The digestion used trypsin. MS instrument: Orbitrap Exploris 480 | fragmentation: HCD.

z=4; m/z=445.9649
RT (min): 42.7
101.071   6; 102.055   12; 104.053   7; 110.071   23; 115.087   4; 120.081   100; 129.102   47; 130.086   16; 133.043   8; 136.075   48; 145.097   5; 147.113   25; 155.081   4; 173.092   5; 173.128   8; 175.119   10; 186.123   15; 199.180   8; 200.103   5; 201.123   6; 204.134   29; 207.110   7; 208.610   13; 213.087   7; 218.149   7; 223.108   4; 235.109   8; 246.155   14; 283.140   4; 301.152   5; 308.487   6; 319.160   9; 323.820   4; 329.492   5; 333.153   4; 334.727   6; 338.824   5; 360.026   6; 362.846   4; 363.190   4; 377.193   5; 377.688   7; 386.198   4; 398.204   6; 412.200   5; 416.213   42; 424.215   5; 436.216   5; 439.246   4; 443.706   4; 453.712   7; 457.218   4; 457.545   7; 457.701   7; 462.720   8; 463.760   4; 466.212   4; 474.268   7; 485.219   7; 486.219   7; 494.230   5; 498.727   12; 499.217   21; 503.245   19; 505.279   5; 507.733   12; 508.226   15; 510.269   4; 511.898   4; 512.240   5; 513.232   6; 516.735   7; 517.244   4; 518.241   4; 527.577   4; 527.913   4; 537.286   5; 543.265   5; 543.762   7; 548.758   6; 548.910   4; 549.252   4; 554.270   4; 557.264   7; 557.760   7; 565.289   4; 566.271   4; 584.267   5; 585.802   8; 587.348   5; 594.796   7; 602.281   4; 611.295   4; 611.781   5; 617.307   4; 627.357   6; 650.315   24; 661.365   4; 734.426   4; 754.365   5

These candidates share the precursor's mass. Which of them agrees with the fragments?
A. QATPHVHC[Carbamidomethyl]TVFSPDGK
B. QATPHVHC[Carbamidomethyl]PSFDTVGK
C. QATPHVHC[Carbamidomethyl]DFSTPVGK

Option A. Series b and y, matched ions: 15 for A, 10 for B and 9 for C.

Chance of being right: 99%
Ion assignments: 101.071 = a1; 110.071 = imm(H); 120.081 = imm(F); 129.102 = y1-H2O; 130.086 = y1-NH3; 133.043 = imm(C(cam)); 145.097 = internal AT-CO; 147.113 = y1; 155.081 = internal AT-H2O; 173.092 = internal AT; 173.128 = internal TV-CO; 186.123 = y2-H2O; 200.103 = b2; 201.123 = internal TV; 204.134 = y2; 207.110 = internal FS-CO; 208.610 = y4²⁺; 213.087 = internal PD; 235.109 = internal FS; 283.140 = b3-H2O; 301.152 = b3; 319.160 = y3; 377.193 = b7-H2O²⁺; 377.688 = b7-NH3²⁺; 386.198 = b7²⁺; 398.204 = b4; 416.213 = y4; 457.701 = b8-NH3²⁺; 466.212 = b8²⁺; 486.219 = y5-NH3; 503.245 = y5; 507.733 = b9-H2O²⁺; 508.226 = b9-NH3²⁺; 516.735 = b9²⁺; 517.244 = b5-H2O; 518.241 = b5-NH3; 527.913 = y14³⁺; 557.264 = b10-H2O²⁺; 557.760 = b10-NH3²⁺; 566.271 = b10²⁺; 617.307 = b6-NH3; 650.315 = y6; 754.365 = b7-NH3